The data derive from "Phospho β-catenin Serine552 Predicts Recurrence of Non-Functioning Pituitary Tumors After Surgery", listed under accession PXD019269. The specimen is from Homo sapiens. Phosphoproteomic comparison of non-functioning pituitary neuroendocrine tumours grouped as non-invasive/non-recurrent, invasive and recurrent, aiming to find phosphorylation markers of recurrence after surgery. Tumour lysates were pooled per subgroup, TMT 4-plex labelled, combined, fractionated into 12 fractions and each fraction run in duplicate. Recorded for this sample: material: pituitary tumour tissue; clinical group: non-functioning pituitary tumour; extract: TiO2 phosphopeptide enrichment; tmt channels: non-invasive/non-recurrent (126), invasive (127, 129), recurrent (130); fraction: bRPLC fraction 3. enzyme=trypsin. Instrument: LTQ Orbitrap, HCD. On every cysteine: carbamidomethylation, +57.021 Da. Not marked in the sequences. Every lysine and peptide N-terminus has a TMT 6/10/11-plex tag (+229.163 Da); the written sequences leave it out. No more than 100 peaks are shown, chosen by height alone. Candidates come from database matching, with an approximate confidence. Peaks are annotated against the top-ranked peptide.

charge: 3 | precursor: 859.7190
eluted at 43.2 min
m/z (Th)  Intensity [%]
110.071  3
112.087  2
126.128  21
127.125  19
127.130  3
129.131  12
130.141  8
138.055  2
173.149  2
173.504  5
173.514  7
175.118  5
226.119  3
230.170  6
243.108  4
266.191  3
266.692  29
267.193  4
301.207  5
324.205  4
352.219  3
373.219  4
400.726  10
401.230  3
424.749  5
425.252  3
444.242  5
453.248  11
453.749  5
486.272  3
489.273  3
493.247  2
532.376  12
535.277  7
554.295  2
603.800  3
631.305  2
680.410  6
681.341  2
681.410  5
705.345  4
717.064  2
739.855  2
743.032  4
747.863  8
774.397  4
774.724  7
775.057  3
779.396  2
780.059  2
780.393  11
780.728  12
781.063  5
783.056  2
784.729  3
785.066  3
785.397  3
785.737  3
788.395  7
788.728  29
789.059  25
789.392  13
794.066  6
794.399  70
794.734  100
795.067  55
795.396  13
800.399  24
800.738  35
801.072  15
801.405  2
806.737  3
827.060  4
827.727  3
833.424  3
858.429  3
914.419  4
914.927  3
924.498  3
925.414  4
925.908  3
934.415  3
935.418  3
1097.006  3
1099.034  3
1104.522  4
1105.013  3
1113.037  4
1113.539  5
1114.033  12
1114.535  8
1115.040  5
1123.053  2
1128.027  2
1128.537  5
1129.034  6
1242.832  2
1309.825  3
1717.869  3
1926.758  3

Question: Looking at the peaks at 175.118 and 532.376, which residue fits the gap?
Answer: The step is 357.258; lysine (K) with a TMT 6/10/11-plex tag has residue mass 357.258 and matches it.

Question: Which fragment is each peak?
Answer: Imm-R-17 at 112.087, reporter ion at 126.128, reporter ion at 127.125, reporter ion at 127.130, reporter ion at 129.131, reporter ion at 130.141, y1 at 175.118, whole tag at 230.170, y2(2+) at 266.692, y2(2+) isotope at 267.193, b1 at 301.207, y3(2+) at 324.205, b6-98(2+) at 424.749, b6-98(2+) isotope at 425.252, y5-18(2+) at 444.242, y5(2+) at 453.248, y5(2+) isotope at 453.749, b7-98(2+) at 489.273, y2 at 532.376, y7(2+) at 603.800, precursor-98(3+) at 827.060

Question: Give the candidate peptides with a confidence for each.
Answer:
- APRPQS[Phospho]EES[Phospho]WDEEDKR: confident

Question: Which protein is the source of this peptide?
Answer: Secretogranin-1 (CHGB, P05060), residues 372 to 387.

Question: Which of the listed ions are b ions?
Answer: b1.